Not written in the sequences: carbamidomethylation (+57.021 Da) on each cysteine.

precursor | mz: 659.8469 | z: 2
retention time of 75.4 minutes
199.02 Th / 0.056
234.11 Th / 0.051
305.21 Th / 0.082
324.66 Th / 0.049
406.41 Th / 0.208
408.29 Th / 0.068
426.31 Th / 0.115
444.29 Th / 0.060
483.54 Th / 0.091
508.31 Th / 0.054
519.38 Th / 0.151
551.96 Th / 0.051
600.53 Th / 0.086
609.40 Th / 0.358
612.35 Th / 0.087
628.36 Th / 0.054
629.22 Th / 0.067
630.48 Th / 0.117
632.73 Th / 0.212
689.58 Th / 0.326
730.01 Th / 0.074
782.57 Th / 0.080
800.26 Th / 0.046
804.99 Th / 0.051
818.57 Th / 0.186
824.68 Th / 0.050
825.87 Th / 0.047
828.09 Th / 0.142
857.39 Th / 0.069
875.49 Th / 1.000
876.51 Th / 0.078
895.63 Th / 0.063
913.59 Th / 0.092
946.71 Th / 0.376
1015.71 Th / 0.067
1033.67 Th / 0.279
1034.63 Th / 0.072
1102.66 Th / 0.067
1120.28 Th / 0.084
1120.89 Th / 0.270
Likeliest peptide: TPSSAGEGLLTASK
How sure: almost certain
Modified residues: none; Precursor mass error: +1.2 ppm; Intensity explained: 84%; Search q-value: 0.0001; Protein match: Microtubule-associated protein (MAP2, F1MEW3); Residues whose order the peaks leave open: S13-K14
Peak identities:
y2 234.11
y3 305.21
y4 406.41
b5-H2O 426.31
b5 444.29
b6-H2O 483.54
y5 519.38
y12-H2O++ 551.96
y13-H2O++ 600.53
y13++ 609.40
b7-H2O 612.35
b7 630.48
y6 632.73
y7 689.58
b9-H2O 782.57
y8 818.57
y9 875.49
y9 13C 876.51
b10-H2O 895.63
b10 913.59
y10 946.71
y11-H2O 1015.71
y11 1033.67
y11 13C 1034.63
y12-H2O 1102.66
y12 1120.89

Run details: Origin (species): Bos taurus. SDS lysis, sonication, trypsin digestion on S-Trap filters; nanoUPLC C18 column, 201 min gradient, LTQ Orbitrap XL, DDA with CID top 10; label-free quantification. Conditions of this sample: material: brain cortex; health: healthy; treatment: adult (7-12 years). Cleavage enzyme: trypsin. Fragment ions were generated by CID. Fragments were measured at unit resolution, so match them within 0.5 m/z.